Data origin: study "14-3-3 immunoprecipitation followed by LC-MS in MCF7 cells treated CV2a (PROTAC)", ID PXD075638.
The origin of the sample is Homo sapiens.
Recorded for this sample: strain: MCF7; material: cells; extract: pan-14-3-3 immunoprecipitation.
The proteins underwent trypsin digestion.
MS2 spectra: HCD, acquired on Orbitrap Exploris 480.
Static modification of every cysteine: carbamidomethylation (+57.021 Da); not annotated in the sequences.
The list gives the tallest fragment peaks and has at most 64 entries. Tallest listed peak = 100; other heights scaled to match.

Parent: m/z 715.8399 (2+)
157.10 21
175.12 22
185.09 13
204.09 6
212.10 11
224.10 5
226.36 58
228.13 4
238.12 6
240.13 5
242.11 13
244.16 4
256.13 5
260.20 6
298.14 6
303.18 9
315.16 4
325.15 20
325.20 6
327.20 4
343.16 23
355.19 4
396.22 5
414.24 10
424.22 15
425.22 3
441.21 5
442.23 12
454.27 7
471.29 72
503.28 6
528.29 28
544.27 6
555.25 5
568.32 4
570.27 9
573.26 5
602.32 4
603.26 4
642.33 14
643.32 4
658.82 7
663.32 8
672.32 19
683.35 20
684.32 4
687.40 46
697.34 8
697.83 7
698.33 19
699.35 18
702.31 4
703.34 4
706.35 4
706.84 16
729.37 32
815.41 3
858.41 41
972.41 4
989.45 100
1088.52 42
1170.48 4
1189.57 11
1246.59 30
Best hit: SPGTVMESNPQQR
ID confidence: very high
Alternatives: nothing close
Modifications: none
Monoisotopic mass: 1429.6620 Da
Mass error: +2.3 ppm
Intensity explained: 58%
Bonds covered: 11 of 12
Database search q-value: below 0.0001
Protein: Microtubule-associated serine/threonine-protein kinase 4 (MAST4, O15021)
Species: Homo sapiens
Precursor neutral mass: 1429.665 Da
Fragment matches: 157.10 [a(2)]; 175.12 [y(1)]; 185.09 [b(2)]; 212.10 [int NP]; 224.10 [b(3)-H2O]; 238.12 [int PGT-H2O]; 242.11 [b(3)]; 256.13 [int PGT]; 303.18 [y(2)]; 325.15 [b(4)-H2O]; 343.16 [b(4)]; 414.24 [a(5)]; 424.22 [b(5)-H2O]; 442.23 [b(5)]; 528.29 [y(4)]; 642.33 [y(5)]; 663.32 [y(12)-H2O 2+]; 672.32 [y(12) 2+]; 702.31 [b(7)]; 706.84 [p-H2O 2+]; 729.37 [y(6)]; 858.41 [y(7)]; 972.41 [y(8)-NH3]; 989.45 [y(8)]; 1088.52 [y(9)]; 1189.57 [y(10)]; 1246.59 [y(11)]